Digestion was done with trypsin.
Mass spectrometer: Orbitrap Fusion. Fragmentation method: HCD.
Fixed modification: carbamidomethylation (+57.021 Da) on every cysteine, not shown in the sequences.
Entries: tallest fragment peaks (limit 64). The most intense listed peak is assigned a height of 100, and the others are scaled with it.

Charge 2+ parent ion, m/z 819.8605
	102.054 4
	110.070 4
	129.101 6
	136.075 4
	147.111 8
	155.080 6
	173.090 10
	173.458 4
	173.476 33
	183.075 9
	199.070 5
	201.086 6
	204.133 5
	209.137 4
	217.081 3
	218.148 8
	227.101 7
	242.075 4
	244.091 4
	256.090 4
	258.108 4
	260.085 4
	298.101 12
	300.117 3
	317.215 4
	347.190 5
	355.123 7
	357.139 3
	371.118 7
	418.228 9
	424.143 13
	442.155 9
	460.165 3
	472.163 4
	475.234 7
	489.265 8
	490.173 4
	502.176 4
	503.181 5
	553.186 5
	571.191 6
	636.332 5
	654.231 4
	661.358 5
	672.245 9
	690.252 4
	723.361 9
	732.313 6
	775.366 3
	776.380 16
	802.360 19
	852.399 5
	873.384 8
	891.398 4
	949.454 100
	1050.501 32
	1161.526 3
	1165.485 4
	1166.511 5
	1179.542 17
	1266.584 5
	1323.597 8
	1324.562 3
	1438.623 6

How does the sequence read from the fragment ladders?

The neutral mass is 1637.706 Da for the 2+ precursor at m/z 819.8605.

y series (read from the C-terminus; start 19.018, water plus a proton):
y1 147.111: +128.093 = K
y2 218.148: +71.037 = A
y3 347.190: +129.042 = E
y4 418.228: +71.038 = A
y5 489.265: +71.037 = A
y6 636.332: +147.067 = F
y7 723.361: +87.029 = S
y8 852.399: +129.038 = E
y9 949.454: +97.055 = P
y10 1050.501: +101.047 = T
y11 1179.542: +129.041 = E
y12 1266.584: +87.042 = S
y13 1323.597: +57.013 = G
y14 1438.623: +115.026 = D
Delta mass, final y ion to intact peptide (MH+): 200.09 = a gap (could be A + E, in either order)

b series, N-terminal residue first, counted from a proton (1.007):
b2 201.086: +200.079 = a gap (could be A + E, in either order)
b(n) 460.165: +259.079 = an unassigned stretch
b(n) 690.252: +230.087 = a gap (could be E + T, in either order)

The steps fix [gap 200.079]DGSETPESFAAEAK, where a mass stands for residues that they leave open.

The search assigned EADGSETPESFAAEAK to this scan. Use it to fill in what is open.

Gap 200.079 -> EA (200.080)
Calculated mass 1637.706 Da; observed 1637.706 Da.

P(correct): 0.99
Labelled peaks:
- y1 +K, 147.111
- y2 +A, 218.148
- y3 +E, 347.190
- y4 +A, 418.228
- y5 +A, 489.265
- y6 +F, 636.332
- y7 +S, 723.361
- y8 +E, 852.399
- y9 +P, 949.454
- y9^2, 475.234
- y10 +T, 1050.501
- y11 +E, 1179.542
- y12 +S, 1266.584
- y13 +G, 1323.597
- y14 +D, 1438.623
- b2 +EA, 201.086
- b5 +DGS, 460.165
- b7 +ET, 690.252
- y1-H2O, 129.101
- y11-H2O, 1161.526
- b2-H2O, 183.075
- b3-H2O, 298.101
- b4-H2O, 355.123
- b5-H2O, 442.155
- b6-H2O, 571.191
- b7-H2O, 672.245
- a1, 102.054
- a2, 173.090
- int SE-H2O, 199.070
- int SE, 217.081
- int PE, 227.101
- int DGS-H2O, 242.075
- int ADG, 244.091
- int DGS, 260.085